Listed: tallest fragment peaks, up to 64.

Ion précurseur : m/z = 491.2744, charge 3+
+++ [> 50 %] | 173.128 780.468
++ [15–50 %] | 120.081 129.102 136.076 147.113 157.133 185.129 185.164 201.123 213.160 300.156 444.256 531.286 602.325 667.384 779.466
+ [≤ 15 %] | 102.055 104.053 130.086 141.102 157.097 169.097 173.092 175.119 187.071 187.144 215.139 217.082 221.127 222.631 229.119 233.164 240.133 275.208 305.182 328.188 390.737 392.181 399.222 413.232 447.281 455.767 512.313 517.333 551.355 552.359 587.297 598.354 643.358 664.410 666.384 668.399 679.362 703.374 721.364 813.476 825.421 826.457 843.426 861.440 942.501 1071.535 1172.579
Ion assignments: 175.119 = y1 | 444.256 = y4 | 222.631 = y4^2 | 531.286 = y5 | 602.325 = y6 | 703.374 = y7 | 861.440 = y9 | 213.160 = b2 | 328.188 = b3 | 399.222 = b4 | 512.313 = b5 | 668.399 = b7 | 843.426 = y9-H2O | 942.501 = y10-H2O | 185.164 = a2 | 300.156 = int LDA
Interpretation: VLDALVGTTASPATR
Reliability: confident
Calculated mass: 1470.8042 Da; Precursor neutral mass: 1470.801 Da; Residues the ladder does not order: V1-L2, P12-T14

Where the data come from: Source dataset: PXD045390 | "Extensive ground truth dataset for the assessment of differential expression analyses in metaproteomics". The protease here was trypsin. The measurements used Orbitrap Exploris 480 as the mass spectrometer and HCD for fragmentation.